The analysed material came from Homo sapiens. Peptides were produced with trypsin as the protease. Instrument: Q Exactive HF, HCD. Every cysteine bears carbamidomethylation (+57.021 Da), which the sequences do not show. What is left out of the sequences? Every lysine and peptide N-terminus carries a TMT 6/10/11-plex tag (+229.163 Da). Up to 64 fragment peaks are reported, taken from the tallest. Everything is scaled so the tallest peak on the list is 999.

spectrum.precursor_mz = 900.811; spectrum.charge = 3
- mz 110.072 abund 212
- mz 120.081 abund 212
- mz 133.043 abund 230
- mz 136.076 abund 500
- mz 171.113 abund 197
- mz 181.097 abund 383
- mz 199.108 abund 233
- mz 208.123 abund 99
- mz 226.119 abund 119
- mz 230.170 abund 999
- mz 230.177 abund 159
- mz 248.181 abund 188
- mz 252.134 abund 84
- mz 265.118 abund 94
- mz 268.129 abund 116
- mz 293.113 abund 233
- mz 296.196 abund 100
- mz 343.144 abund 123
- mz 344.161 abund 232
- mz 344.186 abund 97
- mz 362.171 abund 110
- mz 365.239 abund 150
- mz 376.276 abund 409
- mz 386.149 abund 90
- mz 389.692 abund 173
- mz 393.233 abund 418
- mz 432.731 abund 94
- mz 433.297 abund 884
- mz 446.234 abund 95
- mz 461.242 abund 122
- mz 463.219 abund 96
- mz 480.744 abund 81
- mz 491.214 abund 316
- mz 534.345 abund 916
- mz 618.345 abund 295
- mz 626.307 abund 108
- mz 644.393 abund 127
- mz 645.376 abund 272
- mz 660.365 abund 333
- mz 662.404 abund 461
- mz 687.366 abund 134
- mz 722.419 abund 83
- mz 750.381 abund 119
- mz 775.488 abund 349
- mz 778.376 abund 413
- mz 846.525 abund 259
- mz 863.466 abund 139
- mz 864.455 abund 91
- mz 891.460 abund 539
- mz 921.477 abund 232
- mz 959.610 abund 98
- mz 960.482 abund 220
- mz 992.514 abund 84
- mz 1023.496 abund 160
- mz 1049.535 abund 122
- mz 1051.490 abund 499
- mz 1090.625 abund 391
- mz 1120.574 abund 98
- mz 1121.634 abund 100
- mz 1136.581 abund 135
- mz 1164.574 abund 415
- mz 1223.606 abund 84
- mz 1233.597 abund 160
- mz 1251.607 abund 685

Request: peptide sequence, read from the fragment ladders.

Converting the precursor at m/z 900.811 (3+) to neutral mass gives 2699.411 Da.

Series: y; read from: C-terminus; start: water plus a proton (19.018):
y1 376.276: +357.258 = K(+229.16)
y2 433.297: +57.021 = G
y3 534.345: +101.048 = T
y4 662.404: +128.059 = Q
y5 775.488: +113.084 = L/I
y6 846.525: +71.037 = A
y7 959.610: +113.085 = L/I
Delta mass, final y ion to intact peptide (MH+): 1740.81 = residues not identified by this step

Stepping through the b ions from the N-terminus, beginning from a proton (1.007):
b1 393.233: +392.226 = Y with the terminal +229.16
b3 618.345: +225.112 = a gap consistent with P + Q
b4 778.376: +160.031 = C(+57.02)
b5 891.460: +113.084 = L/I
b6 1051.490: +160.030 = C(+57.02)
b7 1164.574: +113.084 = L/I
b8 1251.607: +87.033 = S

Given the precursor mass, the b ion at 1251.607 and the y ion at 959.610 break bonds that are 490.21 apart: residues not identified by this step

Putting the steps together: Y{225.112}CLCLS{490.21}LALQTGK. This is not a full sequence. Read L as L or I.

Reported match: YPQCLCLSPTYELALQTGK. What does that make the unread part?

225.112: PQ, 225.111 by calculation
490.21: PTYE, 490.206 by calculation
The peptide's calculated mass is 2699.407 Da.

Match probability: 99%
Explained peaks: 133.04 is imm. C(cam), 136.08 is imm. Y, 171.11 is PT-CO internal, 181.10 is PT-H2O internal, 199.11 is PT internal, 226.12 is PQ internal, 230.17 is tag ion, 265.12 is TY internal, 293.11 is YE internal, 344.16 is PTY-H2O internal, 362.17 is PTY internal, 365.24 is a(1), 376.28 is y(1), 386.15 is PQC internal, 393.23 is b(1), 433.30 is y(2), 491.21 is PTYE internal, 534.35 is y(3), 618.35 is b(3), 644.39 is y(4)-H2O, 645.38 is y(4)-NH3, 662.40 is y(4), 750.38 is a(4), 775.49 is y(5), 778.38 is b(4), 846.53 is y(6), 863.47 is a(5), 891.46 is b(5), 959.61 is y(7), 1023.50 is a(6), 1051.49 is b(6), 1136.58 is a(7), 1164.57 is b(7), 1223.61 is a(8), 1233.60 is b(8)-H2O, 1251.61 is b(8)